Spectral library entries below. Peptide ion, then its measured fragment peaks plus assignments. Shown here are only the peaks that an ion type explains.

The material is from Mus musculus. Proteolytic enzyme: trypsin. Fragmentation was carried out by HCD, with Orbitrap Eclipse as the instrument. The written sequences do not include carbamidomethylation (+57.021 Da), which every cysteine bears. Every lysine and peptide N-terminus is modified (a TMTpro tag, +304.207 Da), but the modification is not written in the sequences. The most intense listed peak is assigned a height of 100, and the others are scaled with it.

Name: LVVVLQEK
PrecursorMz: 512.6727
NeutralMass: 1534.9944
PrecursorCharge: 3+
mz: [242.150,305.214,345.709,418.299,451.320,517.367,562.353,580.363,588.441,616.436,690.407,691.395,708.422,715.505,821.506,828.586]
RelativeIntensity: [6,8,15,22,57,60,8,54,4,100,7,27,27,73,11,10]
ion: ["internal LQ","tag ion","y3-H2O 2+","b1","y1","b2","y2-H2O","y2","a3","b3","y3-H2O","y3-NH3","y3","b4","y4","b5"]
Chance of being right: 0.99

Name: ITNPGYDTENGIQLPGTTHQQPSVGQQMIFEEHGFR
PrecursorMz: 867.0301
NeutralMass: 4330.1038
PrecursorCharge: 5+
mz: [136.076,155.081,172.072,214.155,217.082,242.150,285.156,299.172,305.214,379.209,390.304,418.299,433.172,494.236,501.336,516.268,519.346,605.394,615.379,622.294,633.389,645.310,774.354,787.463,921.422,922.530,950.527,1034.506,1065.551,1165.545,1247.589,1256.095,1293.602,1478.684,1761.838,1889.900]
RelativeIntensity: [20,5,6,8,4,7,7,5,6,8,6,23,17,5,4,17,16,8,6,7,100,14,12,38,40,5,15,26,8,22,9,31,10,17,16,5]
ion: ["imm Y","internal PG","internal NG","internal IQ-CO","internal DT","internal IQ","internal NGI","internal GIQ","tag ion","y3","a1","b1","internal PGYD","internal PGTTH","b2-H2O","y4","b2","a3","b3-H2O","internal PGTTHQ","b3","y5","y6","b5","y7","a6","b6","y8","b7","y9","y22-NH3 2+","y22 2+","y10","y12","y15","y16"]
Chance of being right: 0.99

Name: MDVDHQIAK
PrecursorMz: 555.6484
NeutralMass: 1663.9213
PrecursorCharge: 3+
mz: [110.071,266.125,305.215,436.255,442.273,450.783,451.320,451.722,506.746,515.751,522.357,549.972,551.282,572.293,635.441,650.351,746.473,763.500,765.377,874.441,902.436,1030.494]
RelativeIntensity: [37,6,10,6,15,3,40,25,5,45,61,7,26,4,44,8,7,11,100,6,19,3]
ion: ["imm H","internal HQ","tag ion","b1","y5-NH3 2+","y5 2+","y1","b5 2+","b6-H2O 2+","b6 2+","y2","parent-NH3 3+","b2","b7 2+","y3","b3","y4-NH3","y4","b4","a5","b5","b6"]
Chance of being right: 0.99

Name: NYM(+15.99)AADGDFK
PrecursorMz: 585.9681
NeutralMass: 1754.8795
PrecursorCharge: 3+
mz: [115.087,120.081,136.076,143.082,173.056,187.071,219.080,258.108,288.083,299.698,305.215,359.120,391.263,419.258,451.320,554.326,582.321,598.389,665.358,713.415,729.356,736.393,752.426,770.437,772.398,800.393,807.431,867.453,871.430,885.464,922.458,938.491,956.500,986.456,1027.537,1094.507,1158.505]
RelativeIntensity: [2,13,12,2,2,2,1,2,4,3,6,2,2,33,51,12,100,34,11,8,29,6,2,17,4,15,2,4,3,20,2,2,4,2,3,3,3]
ion: ["internal AA-CO","imm F","imm Y","internal AA","internal DG","internal AD","internal M(+15.99)A","internal AAD","internal DGD","y2 2+","tag ion","internal ADGD","a1","b1","y1","a2","b2","y2","b3-CH4SO","y3","b3","b4-CH4SO","y4-H2O","y4","a4","b4","b5-CH4SO","y5-H2O","b5","y5","b6-CH4SO","y6-H2O","y6","b6","y7","b8-CH4SO","b8"]
Chance of being right: 0.99

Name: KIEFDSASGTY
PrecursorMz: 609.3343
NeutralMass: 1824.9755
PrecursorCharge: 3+
mz: [120.081,136.076,159.077,182.081,228.098,246.109,263.103,265.119,283.129,305.215,322.140,369.262,409.172,425.804,490.326,563.860,621.373,621.875,655.884,656.386,664.890,665.391,691.402,691.904,700.408,700.909,734.919,743.924,744.426,763.429,763.931,772.435,772.936]
RelativeIntensity: [11,45,11,57,9,9,4,21,18,8,31,17,9,25,56,20,88,100,29,30,56,75,9,12,22,34,7,14,25,8,12,10,18]
ion: ["imm F","imm Y","internal SA","y1","internal SAS-H2O","internal SAS","internal FD","y2-H2O","y2","tag ion","y3-H2O","b1 2+","y4-H2O","b2 2+","b3 2+","b4 2+","b5 2+","b5 2+ iso1","b6-H2O 2+","b6-H2O 2+ iso1","b6 2+","b6 2+ iso1","b7-H2O 2+","b7-H2O 2+ iso1","b7 2+","b7 2+ iso1","b8-H2O 2+","b8 2+","b8 2+ iso1","b9-H2O 2+","b9-H2O 2+ iso1","b9 2+","b9 2+ iso1"]
Chance of being right: 0.99